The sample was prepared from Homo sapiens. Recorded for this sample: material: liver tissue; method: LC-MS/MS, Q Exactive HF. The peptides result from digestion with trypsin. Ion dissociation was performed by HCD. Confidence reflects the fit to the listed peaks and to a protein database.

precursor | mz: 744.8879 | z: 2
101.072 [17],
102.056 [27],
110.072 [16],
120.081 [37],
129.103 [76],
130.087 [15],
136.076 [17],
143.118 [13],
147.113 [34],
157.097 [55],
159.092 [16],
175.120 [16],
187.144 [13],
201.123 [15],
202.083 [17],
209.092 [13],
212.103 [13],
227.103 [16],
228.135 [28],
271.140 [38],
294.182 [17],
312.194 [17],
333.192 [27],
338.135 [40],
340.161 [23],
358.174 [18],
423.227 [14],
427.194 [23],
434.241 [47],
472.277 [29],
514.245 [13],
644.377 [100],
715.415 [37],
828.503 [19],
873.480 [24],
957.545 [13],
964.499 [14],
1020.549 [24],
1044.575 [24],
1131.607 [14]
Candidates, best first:
- (+43.01)-LNSSSELAPITWK - 99%
Intensity explained: 64%; Backbone bonds with an ion: 11 of 12; Protein: Glycine dehydrogenase (decarboxylating), mitochondrial (GLDC, P23378); Location: 562-574; Measured neutral mass: 1487.761 Da; Order taken from the database: P9-I10
What each peak is:
| m/z | ion |
|---|---|
| 102.056 | E immonium |
| 129.103 | a1 |
| 130.087 | y1-NH3 |
| 147.113 | y1 |
| 157.097 | b1 |
| 159.092 | W immonium |
| 202.083 | NS internal |
| 271.140 | b2 |
| 294.182 | PIT-H2O internal |
| 312.194 | PIT internal |
| 333.192 | y2 |
| 340.161 | b3-H2O |
| 358.174 | b3 |
| 427.194 | b4-H2O |
| 434.241 | y3 |
| 644.377 | y5 |
| 715.415 | y6 |
| 828.503 | y7 |
| 957.545 | y8 |
| 1044.575 | y9 |
| 1131.607 | y10 |